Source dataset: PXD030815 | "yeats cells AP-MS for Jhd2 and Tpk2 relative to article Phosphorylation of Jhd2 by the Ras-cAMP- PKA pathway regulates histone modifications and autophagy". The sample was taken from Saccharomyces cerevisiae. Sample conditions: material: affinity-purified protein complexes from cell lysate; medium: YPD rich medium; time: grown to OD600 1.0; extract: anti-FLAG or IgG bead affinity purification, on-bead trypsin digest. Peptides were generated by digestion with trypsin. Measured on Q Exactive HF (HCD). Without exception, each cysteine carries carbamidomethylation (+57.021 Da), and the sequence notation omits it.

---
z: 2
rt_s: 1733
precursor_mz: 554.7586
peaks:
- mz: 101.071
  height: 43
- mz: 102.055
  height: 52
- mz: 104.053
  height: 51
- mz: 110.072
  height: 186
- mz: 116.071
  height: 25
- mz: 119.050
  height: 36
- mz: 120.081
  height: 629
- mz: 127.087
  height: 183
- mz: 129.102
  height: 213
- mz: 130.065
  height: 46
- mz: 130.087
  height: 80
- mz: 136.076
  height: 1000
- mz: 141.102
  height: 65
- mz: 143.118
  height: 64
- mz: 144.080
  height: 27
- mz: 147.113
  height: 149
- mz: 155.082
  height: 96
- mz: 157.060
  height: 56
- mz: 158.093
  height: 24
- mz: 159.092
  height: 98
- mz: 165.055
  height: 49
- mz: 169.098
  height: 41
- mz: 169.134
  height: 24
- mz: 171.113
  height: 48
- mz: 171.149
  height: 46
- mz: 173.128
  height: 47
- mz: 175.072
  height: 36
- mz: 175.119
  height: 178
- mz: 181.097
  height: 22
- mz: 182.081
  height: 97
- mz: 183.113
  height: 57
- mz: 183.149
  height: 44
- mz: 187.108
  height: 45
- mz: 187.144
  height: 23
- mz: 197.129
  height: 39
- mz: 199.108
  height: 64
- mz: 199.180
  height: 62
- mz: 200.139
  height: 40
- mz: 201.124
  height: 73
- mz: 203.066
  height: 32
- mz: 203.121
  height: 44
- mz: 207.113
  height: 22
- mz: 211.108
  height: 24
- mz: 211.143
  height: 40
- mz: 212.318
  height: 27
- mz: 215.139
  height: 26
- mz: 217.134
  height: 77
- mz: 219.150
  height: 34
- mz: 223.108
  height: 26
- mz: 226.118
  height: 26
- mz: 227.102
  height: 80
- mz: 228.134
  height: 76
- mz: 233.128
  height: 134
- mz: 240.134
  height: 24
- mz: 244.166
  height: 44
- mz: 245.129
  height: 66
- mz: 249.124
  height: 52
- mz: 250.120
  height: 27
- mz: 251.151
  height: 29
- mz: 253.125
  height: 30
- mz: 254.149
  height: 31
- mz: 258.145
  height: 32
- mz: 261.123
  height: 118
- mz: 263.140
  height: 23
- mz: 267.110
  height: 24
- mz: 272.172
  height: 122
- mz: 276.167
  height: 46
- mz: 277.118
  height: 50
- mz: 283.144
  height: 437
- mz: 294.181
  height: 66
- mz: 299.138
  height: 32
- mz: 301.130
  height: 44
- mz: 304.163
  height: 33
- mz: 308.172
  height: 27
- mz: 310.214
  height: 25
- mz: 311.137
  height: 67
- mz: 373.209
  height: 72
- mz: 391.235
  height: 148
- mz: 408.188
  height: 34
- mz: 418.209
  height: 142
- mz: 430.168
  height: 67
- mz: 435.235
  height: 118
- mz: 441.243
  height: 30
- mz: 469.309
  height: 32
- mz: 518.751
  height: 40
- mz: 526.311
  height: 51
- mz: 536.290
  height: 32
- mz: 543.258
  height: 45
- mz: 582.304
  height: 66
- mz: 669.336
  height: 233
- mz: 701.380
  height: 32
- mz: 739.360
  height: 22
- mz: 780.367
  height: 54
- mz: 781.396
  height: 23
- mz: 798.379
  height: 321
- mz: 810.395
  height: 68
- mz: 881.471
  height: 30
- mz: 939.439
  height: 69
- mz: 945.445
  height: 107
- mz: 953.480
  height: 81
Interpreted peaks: 136.08: immonium Y; 120.08: immonium F; 283.14: a2; 798.38: y6; 669.34: y5; 175.12: y1; 418.21: y3-NH3; 233.13: internal PY-CO; 261.12: internal PY; 435.24: y3; 945.45: y7; 217.13: internal FP-CO; 311.14: b2; 582.30: y4; 245.13: internal FP; 780.37: y6-H2O; 249.12: internal FE-CO; 102.06: immonium E; 277.12: internal FE; 158.09: y1-NH3
Peptide call: YFESFPYR
Posterior probability: 0.99
Mods: none | Calculated mass: 1107.5025 Da | Precursor error: +0.1 ppm | Cleavages seen: 6 of 7 | Source protein: Serine hydroxymethyltransferase, cytosolic (SHM2, P37291) | Location: 157-164 | Protein's organism: Saccharomyces cerevisiae | Observed mass: 1107.503 Da